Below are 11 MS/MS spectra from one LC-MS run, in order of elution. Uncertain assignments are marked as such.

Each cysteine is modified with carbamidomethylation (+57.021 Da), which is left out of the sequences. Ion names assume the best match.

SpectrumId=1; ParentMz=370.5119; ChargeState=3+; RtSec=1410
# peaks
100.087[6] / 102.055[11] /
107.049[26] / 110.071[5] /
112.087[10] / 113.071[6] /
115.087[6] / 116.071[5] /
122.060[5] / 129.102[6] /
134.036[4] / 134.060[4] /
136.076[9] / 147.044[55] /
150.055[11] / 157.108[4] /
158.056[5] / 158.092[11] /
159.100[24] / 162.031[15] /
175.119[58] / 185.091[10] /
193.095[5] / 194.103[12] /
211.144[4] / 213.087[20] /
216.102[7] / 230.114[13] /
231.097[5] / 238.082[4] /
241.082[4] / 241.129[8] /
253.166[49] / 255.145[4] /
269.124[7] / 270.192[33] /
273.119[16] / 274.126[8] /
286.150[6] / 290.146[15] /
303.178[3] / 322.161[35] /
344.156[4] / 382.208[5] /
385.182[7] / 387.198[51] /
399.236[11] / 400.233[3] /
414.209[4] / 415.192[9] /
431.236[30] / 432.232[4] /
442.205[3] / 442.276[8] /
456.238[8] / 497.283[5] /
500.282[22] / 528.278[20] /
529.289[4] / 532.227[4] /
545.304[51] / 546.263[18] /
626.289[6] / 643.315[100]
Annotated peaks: 643.315 b5+; 175.119 y1+; 322.161 b5++; 500.282 a4+; 528.278 b4+; 102.055 a1+; 399.236 b3+; 158.092 y1-NH3+; 112.087 immonium R-NH3; 136.076 immonium Y; 269.124 b2-NH3+; 286.150 b2+; 382.208 b3-NH3+; 157.108 y1-H2O+
Interpretation: (fo)-TRIEDEYR
Assignment confidence: 0.65
Runners-up: T(fo)RIEDEYR (0.10)
These differ only in where the modification sits.
Observed mass: 1108.514 Da

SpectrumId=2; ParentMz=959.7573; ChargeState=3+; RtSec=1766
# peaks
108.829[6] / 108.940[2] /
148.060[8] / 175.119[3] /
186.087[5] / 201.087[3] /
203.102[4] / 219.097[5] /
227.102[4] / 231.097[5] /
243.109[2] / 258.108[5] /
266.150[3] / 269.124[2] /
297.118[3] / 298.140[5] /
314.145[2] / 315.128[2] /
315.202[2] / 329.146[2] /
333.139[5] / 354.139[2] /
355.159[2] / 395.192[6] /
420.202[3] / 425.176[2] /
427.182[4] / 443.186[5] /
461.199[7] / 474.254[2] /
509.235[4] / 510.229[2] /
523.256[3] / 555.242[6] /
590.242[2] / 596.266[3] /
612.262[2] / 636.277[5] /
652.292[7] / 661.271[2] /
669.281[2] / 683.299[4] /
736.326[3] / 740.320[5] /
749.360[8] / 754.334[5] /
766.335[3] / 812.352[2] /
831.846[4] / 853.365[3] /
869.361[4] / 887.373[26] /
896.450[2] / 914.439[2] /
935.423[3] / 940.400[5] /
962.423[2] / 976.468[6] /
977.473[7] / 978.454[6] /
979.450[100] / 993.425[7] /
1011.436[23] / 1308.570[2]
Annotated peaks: -
Interpretation: unidentified
Observed mass: 2876.250 Da

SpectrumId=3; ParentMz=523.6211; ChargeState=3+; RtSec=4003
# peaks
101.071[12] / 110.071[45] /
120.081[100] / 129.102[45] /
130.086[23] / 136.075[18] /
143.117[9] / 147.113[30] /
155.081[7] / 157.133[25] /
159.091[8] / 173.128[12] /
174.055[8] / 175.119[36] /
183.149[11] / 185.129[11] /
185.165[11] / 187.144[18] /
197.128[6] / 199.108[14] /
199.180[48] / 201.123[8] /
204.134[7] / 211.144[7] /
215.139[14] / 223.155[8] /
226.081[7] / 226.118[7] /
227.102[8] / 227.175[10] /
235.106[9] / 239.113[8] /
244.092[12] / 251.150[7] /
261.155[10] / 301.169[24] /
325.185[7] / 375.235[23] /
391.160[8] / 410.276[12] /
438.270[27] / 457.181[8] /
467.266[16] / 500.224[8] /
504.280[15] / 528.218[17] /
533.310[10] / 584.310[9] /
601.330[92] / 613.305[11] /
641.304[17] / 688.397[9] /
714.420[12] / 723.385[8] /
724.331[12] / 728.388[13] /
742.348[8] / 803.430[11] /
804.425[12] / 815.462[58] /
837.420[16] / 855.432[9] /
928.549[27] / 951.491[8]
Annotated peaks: 601.330 y5+; 815.462 y7+; 110.071 immonium H; 175.119 y1+; 928.549 y8+; 157.133 a2+; 301.169 y5++; 375.235 y3+; 641.304 b5+; 528.218 internal-AW(diox)TH; 837.420 b7-H2O+; 504.280 y4+; 728.388 y12++; 714.420 y6+; 185.129 b2+; 613.305 a5+; 533.310 y9++; 584.310 y5-NH3+; 855.432 b7+; 159.091 immonium W; 391.160 internal-AW(diox)T; 457.181 internal-W(diox)TH
Interpretation: IAW(diox)THITIPESLR
Assignment confidence: 0.85
Molecular formula: C71H113N19O21
Calculated monoisotopic mass: 1567.8358 Da
Intensity explained: 44%
Bonds covered: 10 of 12
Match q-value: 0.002
Observed mass: 1567.841 Da
Order taken from the database: W3-T4, S11-L12

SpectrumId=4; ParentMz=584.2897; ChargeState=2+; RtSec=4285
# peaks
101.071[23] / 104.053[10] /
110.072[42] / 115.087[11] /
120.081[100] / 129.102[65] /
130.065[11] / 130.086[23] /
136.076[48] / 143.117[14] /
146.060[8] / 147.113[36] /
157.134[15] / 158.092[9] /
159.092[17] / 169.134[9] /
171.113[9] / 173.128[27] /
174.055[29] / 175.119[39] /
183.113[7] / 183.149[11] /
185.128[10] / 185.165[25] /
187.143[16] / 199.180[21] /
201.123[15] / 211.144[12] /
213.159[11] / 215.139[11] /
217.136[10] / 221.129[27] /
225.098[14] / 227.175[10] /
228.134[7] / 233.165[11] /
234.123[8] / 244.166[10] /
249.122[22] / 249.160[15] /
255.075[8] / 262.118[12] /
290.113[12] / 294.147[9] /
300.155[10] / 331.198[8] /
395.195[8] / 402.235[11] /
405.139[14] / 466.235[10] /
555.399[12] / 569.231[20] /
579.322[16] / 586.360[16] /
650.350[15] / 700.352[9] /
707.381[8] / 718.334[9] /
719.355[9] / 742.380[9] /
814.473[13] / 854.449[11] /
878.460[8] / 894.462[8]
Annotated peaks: 129.102 y1-H2O+; 147.113 y1+; 130.086 y1-NH3+; 159.092 immonium W; 579.322 y5+; 650.350 y6+; 405.139 b3+; 290.113 b2+; 262.118 a2+; 402.235 y4-CH4SO+; 466.235 y4+; 104.053 immonium M; 294.147 y2+; 878.460 y8+; 395.195 y3+; 331.198 y3-CH4SO+
Interpretation: AW(diox)DIAIATM(ox)K
Assignment confidence: 0.90
Molecular formula: C51H82N12O17S
Calculated monoisotopic mass: 1166.5642 Da
Intensity explained: 25%
Bonds covered: 8 of 9
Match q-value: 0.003
Observed mass: 1166.565 Da
Order taken from the database: A1-W2

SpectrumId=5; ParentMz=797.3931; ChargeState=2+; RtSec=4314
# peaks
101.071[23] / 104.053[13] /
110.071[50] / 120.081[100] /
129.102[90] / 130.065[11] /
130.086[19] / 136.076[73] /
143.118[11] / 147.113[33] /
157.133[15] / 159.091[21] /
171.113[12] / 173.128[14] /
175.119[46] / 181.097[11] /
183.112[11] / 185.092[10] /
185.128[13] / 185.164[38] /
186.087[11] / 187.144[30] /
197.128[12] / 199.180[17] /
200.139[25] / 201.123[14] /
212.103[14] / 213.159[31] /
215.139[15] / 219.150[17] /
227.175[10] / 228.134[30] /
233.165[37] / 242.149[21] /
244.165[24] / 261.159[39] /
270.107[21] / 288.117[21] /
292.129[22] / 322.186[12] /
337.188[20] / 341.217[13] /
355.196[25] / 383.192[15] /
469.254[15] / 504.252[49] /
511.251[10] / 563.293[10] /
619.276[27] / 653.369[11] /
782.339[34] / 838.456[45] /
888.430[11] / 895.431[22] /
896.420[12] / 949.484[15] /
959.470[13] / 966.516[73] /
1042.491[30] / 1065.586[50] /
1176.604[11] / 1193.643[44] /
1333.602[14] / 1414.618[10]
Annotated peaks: 120.081 immonium F; 136.076 immonium Y; 504.252 y4+; 175.119 y1+; 261.159 b2+; 233.165 a2+; 782.339 y6+; 1042.491 y8+; 619.276 y5+; 101.071 immonium Q; 895.431 y7+; 1333.602 y10+
Interpretation: IFYQFLYN(deam)NNTR
Assignment confidence: 0.98
Molecular formula: C75H104N18O21
Calculated monoisotopic mass: 1592.7623 Da
Intensity explained: 31%
Bonds covered: 7 of 11
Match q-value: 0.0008
Observed mass: 1592.772 Da
Order taken from the database: I1-F2, Y3-Q4, N9-T11

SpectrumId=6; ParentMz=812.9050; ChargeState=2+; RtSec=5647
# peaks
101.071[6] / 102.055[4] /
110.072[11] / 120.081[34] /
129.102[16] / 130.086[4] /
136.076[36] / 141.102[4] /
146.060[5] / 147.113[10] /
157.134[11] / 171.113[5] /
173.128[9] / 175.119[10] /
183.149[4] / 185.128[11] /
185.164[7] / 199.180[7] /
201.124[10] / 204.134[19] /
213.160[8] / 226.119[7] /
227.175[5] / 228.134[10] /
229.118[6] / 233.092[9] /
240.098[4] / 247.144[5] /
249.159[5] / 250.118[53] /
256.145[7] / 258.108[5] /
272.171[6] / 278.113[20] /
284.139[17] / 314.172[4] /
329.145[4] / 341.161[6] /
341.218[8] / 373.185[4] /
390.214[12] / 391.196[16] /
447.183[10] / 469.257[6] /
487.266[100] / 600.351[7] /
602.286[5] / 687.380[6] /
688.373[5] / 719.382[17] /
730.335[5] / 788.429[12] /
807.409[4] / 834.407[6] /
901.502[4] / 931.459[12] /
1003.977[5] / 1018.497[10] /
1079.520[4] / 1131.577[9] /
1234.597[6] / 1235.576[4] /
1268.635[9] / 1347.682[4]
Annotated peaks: 487.266 y4+; 250.118 a2+; 136.076 immonium Y; 278.113 b2+; 204.134 y2+; 284.139 internal-PW; 391.196 b3+; 129.102 y1-H2O+; 390.214 y3+; 788.429 y7+; 201.124 internal-SI; 147.113 y1+; 447.183 internal-LDW(diox); 173.128 internal-SI-CO; 256.145 internal-PW-CO; 600.351 y5+; 469.257 y4-H2O+; 229.118 internal-LD; 687.380 y6+; 341.161 internal-PWG; 1234.597 y10+; 130.086 y1-NH3+; 901.502 y8+; 1235.576 b10+; 373.185 b3-H2O+; 1347.682 y11+
Interpretation: NYLDW(diox)LTSIPWGK
Assignment confidence: 0.90
Molecular formula: C77H109N17O22
Calculated monoisotopic mass: 1623.7933 Da
Intensity explained: 58%
Bonds covered: 10 of 12
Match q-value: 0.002
Observed mass: 1623.795 Da
Order taken from the database: N1-Y2, D4-W5

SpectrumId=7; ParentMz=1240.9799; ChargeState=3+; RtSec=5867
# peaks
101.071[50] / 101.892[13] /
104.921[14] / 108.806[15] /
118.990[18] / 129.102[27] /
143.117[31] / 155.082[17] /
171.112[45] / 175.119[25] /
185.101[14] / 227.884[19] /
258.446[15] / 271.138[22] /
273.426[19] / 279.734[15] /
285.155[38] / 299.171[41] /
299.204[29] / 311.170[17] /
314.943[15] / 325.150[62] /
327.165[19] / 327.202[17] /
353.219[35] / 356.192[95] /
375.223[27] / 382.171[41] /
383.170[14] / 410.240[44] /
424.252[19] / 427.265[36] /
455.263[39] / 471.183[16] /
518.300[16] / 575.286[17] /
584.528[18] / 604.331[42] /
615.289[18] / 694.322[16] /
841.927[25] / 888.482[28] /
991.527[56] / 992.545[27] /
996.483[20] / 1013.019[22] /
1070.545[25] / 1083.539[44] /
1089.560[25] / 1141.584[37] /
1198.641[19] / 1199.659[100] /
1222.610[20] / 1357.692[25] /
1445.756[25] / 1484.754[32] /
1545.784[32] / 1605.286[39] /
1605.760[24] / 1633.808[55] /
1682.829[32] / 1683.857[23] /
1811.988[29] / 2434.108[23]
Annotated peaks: 1199.659 y12+; 356.192 b4+; 1633.808 y34++; 101.071 immonium Q; 171.112 b2+; 604.331 y6+; 299.171 b3+; 455.263 b5+; 1605.286 y33++; 285.155 internal-QGV; 1141.584 y24++; 427.265 a5+; 1545.784 y16+; 1484.754 y30++; 143.117 a2+; 888.482 y9+; 129.102 y1-H2O+; 375.223 y3+; 841.927 y17++; 1357.692 b29-H2O++; 1089.560 y23-NH3++; 1013.019 y21++; 311.170 internal-GVGP
Interpretation: GLQGVGPGSN(deam)DETLLSAVASALHTSSAPITGQVSAAVEK
Assignment confidence: 0.70
Observed mass: 3719.918 Da

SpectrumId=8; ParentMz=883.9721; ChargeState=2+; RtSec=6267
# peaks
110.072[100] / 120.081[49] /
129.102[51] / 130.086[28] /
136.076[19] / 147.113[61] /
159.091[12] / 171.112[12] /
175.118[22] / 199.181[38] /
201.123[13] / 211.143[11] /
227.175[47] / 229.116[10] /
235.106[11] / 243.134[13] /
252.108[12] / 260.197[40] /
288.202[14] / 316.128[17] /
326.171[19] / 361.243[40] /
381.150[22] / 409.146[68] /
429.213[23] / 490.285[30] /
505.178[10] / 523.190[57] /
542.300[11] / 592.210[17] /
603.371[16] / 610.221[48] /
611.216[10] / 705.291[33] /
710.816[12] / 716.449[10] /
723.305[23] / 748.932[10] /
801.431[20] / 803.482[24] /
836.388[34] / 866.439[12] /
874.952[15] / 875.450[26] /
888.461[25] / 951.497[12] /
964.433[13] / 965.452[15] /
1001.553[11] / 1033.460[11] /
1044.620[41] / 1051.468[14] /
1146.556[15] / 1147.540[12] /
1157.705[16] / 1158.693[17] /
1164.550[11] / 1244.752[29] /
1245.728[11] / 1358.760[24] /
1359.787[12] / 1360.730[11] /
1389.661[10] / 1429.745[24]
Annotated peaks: 110.072 immonium H; 409.146 b3+; 147.113 y1+; 523.190 b4+; 129.102 y1-H2O+; 610.221 b5+; 227.175 internal-IL; 1044.620 y9+; 361.243 y3+; 260.197 y2+; 199.181 internal-IL-CO; 836.388 b7+; 705.291 b6-H2O+; 490.285 y4+; 1244.752 y11+; 130.086 y1-NH3+; 875.450 p-NH3++; 803.482 y7+; 723.305 b6+; 381.150 a3+; 592.210 b5-H2O+; 1157.705 y10+; 603.371 y5+; 1146.556 b10-H2O+; 874.952 p-H2O++; 1051.468 b9+; 964.433 b8+; 201.123 internal-SI; 243.134 internal-LE; 252.108 internal-HN; 1147.540 b10-NH3+; 1033.460 b9-H2O+; 1164.550 b10+; 716.449 y6+; 1389.661 b12-NH3+; 505.178 b4-H2O+
Interpretation: (fo)-NEHNSILQSLLETLK
Assignment confidence: 0.80
Observed mass: 1765.930 Da

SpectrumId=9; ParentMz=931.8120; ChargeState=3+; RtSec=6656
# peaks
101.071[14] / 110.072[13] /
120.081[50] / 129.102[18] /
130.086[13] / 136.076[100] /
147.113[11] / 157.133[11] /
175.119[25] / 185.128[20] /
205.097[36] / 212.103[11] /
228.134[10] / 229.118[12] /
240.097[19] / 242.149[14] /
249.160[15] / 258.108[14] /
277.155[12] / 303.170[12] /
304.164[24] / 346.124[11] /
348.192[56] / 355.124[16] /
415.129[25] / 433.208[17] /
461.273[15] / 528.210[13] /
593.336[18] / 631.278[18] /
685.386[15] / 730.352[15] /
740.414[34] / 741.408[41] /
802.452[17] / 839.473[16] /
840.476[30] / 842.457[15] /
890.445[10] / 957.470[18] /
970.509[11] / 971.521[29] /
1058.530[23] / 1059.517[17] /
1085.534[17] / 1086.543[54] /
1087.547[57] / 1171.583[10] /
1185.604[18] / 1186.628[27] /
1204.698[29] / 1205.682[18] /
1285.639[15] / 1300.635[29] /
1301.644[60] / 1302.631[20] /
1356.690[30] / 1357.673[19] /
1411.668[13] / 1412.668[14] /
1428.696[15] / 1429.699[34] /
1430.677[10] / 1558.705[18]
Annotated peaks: 136.076 immonium Y; 348.192 b3+; 1356.690 y11+; 1058.530 y8+; 185.128 b2+; 631.278 y4+; 957.470 y7+; 129.102 y1-H2O+; 685.386 b6-NH3+; 1285.639 y10+; 730.352 y5+; 461.273 b4+; 101.071 immonium Q; 130.086 y1-NH3+; 110.072 immonium H; 147.113 y1+; 157.133 a2+; 346.124 internal-TDE
Interpretation: LAYLLQQTDEYVANLTNLVW(diox)EHK
Assignment confidence: 0.40
Observed mass: 2792.414 Da

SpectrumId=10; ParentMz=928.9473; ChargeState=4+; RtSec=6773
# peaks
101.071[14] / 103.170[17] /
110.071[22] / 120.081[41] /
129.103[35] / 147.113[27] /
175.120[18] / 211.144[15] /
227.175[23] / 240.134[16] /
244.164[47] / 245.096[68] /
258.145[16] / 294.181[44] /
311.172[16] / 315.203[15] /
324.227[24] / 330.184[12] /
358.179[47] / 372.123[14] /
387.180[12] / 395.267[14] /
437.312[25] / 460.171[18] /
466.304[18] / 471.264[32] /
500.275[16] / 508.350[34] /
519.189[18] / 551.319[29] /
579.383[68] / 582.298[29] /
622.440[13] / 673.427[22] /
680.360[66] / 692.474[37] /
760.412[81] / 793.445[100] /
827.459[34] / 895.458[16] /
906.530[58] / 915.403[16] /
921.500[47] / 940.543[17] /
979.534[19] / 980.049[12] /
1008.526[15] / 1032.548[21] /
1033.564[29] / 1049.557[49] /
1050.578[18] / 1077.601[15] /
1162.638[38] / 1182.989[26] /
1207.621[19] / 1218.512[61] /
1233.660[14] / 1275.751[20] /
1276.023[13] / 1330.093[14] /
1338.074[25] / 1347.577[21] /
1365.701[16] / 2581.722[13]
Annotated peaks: 793.445 y7+; 680.360 y6+; 1218.512 b21++; 906.530 y8+; 294.181 y2+; 120.081 immonium F; 129.103 y1-H2O+; 551.319 y5+; 147.113 y1+; 1182.989 b20++; 1338.074 b24-H2O++; 110.071 immonium H; 460.171 b4+; 240.134 internal-LGS-H2O; 258.145 internal-LGS; 101.071 immonium Q
Interpretation: DSQEFPLHCGESQFFHTTSEALGSLLLESGIFK via the M+1 peak
Assignment confidence: 0.90
Molecular formula: C166H247N41O54S
Calculated monoisotopic mass: 3710.7563 Da
Intensity explained: 33%
Bonds covered: 9 of 32
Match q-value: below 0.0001
Observed mass: 3711.760 Da (M+1 peak)
Order taken from the database: D1-E4, F5-E20, L22-L25, S29-I31

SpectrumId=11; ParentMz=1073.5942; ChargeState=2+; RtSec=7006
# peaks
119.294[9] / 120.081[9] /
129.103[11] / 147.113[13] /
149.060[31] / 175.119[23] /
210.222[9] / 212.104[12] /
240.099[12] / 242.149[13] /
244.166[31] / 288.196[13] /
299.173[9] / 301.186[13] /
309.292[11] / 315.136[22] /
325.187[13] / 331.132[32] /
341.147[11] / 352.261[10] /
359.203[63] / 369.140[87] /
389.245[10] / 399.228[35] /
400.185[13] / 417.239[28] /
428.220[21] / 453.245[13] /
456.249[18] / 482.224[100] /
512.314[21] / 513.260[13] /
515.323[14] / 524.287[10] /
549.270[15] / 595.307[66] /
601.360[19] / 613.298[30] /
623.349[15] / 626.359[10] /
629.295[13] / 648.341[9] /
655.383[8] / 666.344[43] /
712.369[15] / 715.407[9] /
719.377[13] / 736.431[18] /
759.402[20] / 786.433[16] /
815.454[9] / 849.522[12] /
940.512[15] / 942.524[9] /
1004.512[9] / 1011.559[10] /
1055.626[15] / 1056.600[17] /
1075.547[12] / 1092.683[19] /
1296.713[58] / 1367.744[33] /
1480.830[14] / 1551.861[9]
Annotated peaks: 482.224 b4+; 369.140 b3+; 595.307 b5+; 359.203 y3+; 1296.713 y12+; 666.344 b6+; 1367.744 y13+; 175.119 y1+; 759.402 y7+; 1480.830 y14+; 212.104 a2+; 240.099 b2+; 341.147 a3+; 648.341 b6-H2O+; 1551.861 y15+
Interpretation: (fo)-NPEILAIAPVLLDALTDPSR
Assignment confidence: 0.90
Molecular formula: C96H160N24O31
Calculated monoisotopic mass: 2145.1681 Da
Intensity explained: 43%
Bonds covered: 10 of 19
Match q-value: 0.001
Observed mass: 2145.174 Da
Order taken from the database: N1-P2, P9-D13, A14-D17, P18-S19

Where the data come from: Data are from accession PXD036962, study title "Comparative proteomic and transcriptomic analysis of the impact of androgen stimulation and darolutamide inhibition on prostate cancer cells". Derived from Homo sapiens. Sample details: strain: VCaP; material: prostate cancer cell line. Digestion of the proteins employed trypsin. Acquisition: HCD on Q Exactive Plus.